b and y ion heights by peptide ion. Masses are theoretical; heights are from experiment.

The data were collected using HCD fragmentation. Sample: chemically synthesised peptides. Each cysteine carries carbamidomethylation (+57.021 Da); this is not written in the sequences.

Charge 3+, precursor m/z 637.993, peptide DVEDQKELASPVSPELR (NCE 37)
BEGIN PEAKS
175.1190 <33> (y1)
215.1026 <22> (b2)
257.6528 <7> (y4++)
288.2030 <35> (y2)
344.1452 <7> (b3)
399.2294 <17> (y7++)
417.2456 <5> (y3)
514.2984 <43> (y4)
587.2308 <5> (b5)
601.3304 <100> (y5)
700.3988 <34> (y6)
797.4516 <83> (y7)
844.3683 <21> (b7)
884.4836 <26> (y8)
955.5208 <19> (y9)
1068.6047 <9> (y10)
1197.6473 <7> (y11)
END PEAKS

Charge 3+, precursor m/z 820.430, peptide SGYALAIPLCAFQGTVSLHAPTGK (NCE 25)
BEGIN PEAKS
147.1128 <1> (y1)
308.1241 <8> (b3)
379.1612 <10> (b4)
402.2347 <5> (y4)
473.2718 <1> (y5)
492.2453 <5> (b5)
563.2824 <16> (b6)
610.3307 <1> (y6)
676.3665 <11> (b7)
787.3932 <3> (y15++)
892.4616 <100> (y17++)
909.5153 <1> (y9)
949.0037 <28> (y18++)
984.5222 <32> (y19++)
1041.0642 <18> (y20++)
1067.5844 <1> (y11)
1076.5828 <8> (y21++)
1342.7114 <1> (y13)
END PEAKS

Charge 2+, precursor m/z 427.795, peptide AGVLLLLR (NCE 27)
BEGIN PEAKS
129.0659 <4> (b2)
175.1190 <9> (y1)
228.1343 <40> (b3)
257.6892 <1> (y4++)
288.2030 <11> (y2)
314.2312 <5> (y5++)
341.2183 <10> (b4)
363.7654 <1> (y6++)
401.2871 <42> (y3)
454.3024 <3> (b5)
514.3712 <90> (y4)
567.3865 <1> (b6)
627.4552 <100> (y5)
726.5236 <8> (y6)
783.5451 <11> (y7)
END PEAKS

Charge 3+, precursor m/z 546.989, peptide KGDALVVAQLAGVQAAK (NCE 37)
BEGIN PEAKS
147.1128 <10> (y1)
186.1237 <1> (b2)
218.1499 <12> (y2)
258.6606 <1> (y5++)
289.1870 <23> (y3)
292.6738 <3> (b6++)
301.1506 <6> (b3)
322.6899 <2> (y7++)
342.2080 <15> (b7++)
372.1878 <5> (b4)
377.7265 <10> (b8++)
417.2456 <22> (y4)
441.7558 <2> (b9++)
485.2718 <32> (b5)
516.3140 <10> (y5)
528.3140 <1> (y11++)
573.3355 <68> (y6)
584.3402 <100> (b6)
644.3726 <83> (y7)
683.4086 <72> (b7)
754.4457 <28> (b8)
757.4567 <33> (y8)
882.5043 <40> (b9)
885.5153 <6> (y9)
956.5524 <4> (y10)
995.5884 <2> (b10)
1055.6207 <1> (y11)
1123.6470 <1> (b12)
END PEAKS

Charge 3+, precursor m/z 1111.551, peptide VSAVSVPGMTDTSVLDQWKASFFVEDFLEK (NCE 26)
BEGIN PEAKS
147.1128 <1> (y1)
187.1077 <4> (b2)
258.1448 <17> (b3)
276.1554 <1> (y2)
357.2133 <11> (b4)
389.2395 <2> (y3)
444.2453 <18> (b5)
536.3079 <7> (y4)
543.3137 <13> (b6)
651.3348 <4> (y5)
730.3770 <1> (y12++)
780.3774 <4> (y6)
828.4284 <1> (b9)
879.4458 <3> (y7)
887.4460 <1> (y14++)
1001.5012 <2> (b19++)
1001.5015 <2> (y16++)
1026.5143 <3> (y8)
1145.0756 <3> (y19++)
1145.5507 <4> (b12)
1154.0699 <2> (b22++)
1173.5826 <2> (y9)
1202.5890 <2> (y20++)
1253.1128 <3> (y21++)
1260.6146 <3> (y10)
1318.6331 <2> (y22++)
1331.6511 <6> (b14)
1331.6519 <6> (y11)
1347.1438 <4> (y23++)
1395.6702 <100> (y24++)
1445.2043 <4> (y25++)
1488.7205 <11> (y26++)
1645.8260 <1> (y13)
1773.8846 <2> (y14)
1888.9116 <1> (y15)
END PEAKS

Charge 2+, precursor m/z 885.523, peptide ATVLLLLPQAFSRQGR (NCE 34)
BEGIN PEAKS
173.0921 <13> (b2)
175.1190 <44> (y1)
272.1605 <30> (b3)
360.1990 <12> (y3)
385.2445 <69> (b4)
498.3286 <53> (b5)
523.7781 <39> (y9++)
611.4127 <19> (b6)
636.8622 <7> (y11++)
1046.5490 <100> (y9)
1159.6331 <38> (y10)
1272.7172 <15> (y11)
END PEAKS

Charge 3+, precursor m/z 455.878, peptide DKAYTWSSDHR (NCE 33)
BEGIN PEAKS
156.5926 <6> (y2++)
175.1190 <28> (y1)
244.1292 <9> (b2)
257.6221 <8> (y4++)
301.1381 <14> (y5++)
312.1779 <100> (y2)
315.1663 <9> (b3)
394.1777 <5> (y6++)
427.2048 <11> (y3)
444.7016 <6> (y7++)
478.2296 <8> (b4)
514.2368 <35> (y4)
561.7518 <7> (y9++)
579.2773 <13> (b5)
601.2689 <75> (y5)
787.3482 <22> (y6)
888.3959 <9> (y7)
END PEAKS

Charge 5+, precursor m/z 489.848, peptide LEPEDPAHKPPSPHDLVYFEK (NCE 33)
BEGIN PEAKS
147.1128 <50> (y1)
243.1339 <81> (b2)
276.1554 <31> (y2)
293.6472 <4> (y4++)
423.2238 <43> (y3)
469.2293 <53> (b4)
476.9101 <19> (y12+++)
519.6085 <3> (y13+++)
525.7664 <13> (y8++)
565.2947 <16> (y14+++)
574.2928 <26> (y9++)
586.2871 <53> (y4)
588.9738 <4> (y15+++)
617.8088 <6> (y10++)
621.3247 <40> (y16+++)
659.6670 <7> (y17+++)
666.3351 <17> (y11++)
685.3555 <20> (y5)
702.6812 <8> (y18+++)
714.8615 <100> (y12++)
778.9090 <11> (y13++)
798.4396 <13> (y6)
913.4666 <20> (y7)
1050.5255 <3> (y8)
1147.5782 <4> (y9)
1331.6631 <4> (y11)
1428.7158 <3> (y12)
END PEAKS

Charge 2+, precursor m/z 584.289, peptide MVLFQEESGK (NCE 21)
BEGIN PEAKS
147.1128 <1> (y1)
231.1162 <71> (b2)
291.1663 <5> (y3)
339.1587 <1> (y6++)
344.2002 <24> (b3)
412.6929 <1> (y7++)
420.2089 <3> (y4)
469.2349 <25> (y8++)
491.2686 <6> (b4)
518.7691 <4> (y9++)
549.2515 <8> (y5)
619.3272 <2> (b5)
677.3101 <22> (y6)
748.3698 <2> (b6)
824.3785 <52> (y7)
877.4124 <2> (b7)
937.4625 <100> (y8)
964.4445 <1> (b8)
1021.4659 <1> (b9)
1036.5310 <8> (y9)
END PEAKS

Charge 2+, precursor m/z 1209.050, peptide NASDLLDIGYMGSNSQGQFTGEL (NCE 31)
BEGIN PEAKS
132.1019 <5> (y1)
186.0873 <81> (b2)
261.1445 <11> (y2)
273.1194 <13> (b3)
318.1660 <14> (y3)
388.1463 <100> (b4)
419.2137 <24> (y4)
501.2303 <78> (b5)
566.2820 <47> (y5)
614.3144 <52> (b6)
729.3414 <96> (b7)
842.4254 <39> (b8)
879.4207 <10> (y8)
899.4469 <11> (b9)
1062.5103 <19> (b10)
1080.4956 <15> (y10)
1355.5896 <17> (y13)
1575.6744 <15> (y15)
END PEAKS

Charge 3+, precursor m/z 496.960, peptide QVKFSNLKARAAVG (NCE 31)
BEGIN PEAKS
175.1077 <16> (y2)
228.1343 <8> (b2)
336.7112 <14> (y7++)
393.2532 <16> (y8++)
450.2747 <6> (y9++)
473.2794 <12> (b8++)
473.2831 <12> (y5)
493.7907 <16> (y10++)
544.3202 <100> (y6)
567.3250 <52> (y11++)
590.3297 <5> (b5)
622.3671 <6> (b11++)
631.3724 <100> (y12++)
657.8857 <7> (b12++)
672.4152 <58> (y7)
680.9066 <11> (y13++)
704.3726 <5> (b6)
785.4992 <10> (y8)
817.4567 <4> (b7)
986.5742 <5> (y10)
END PEAKS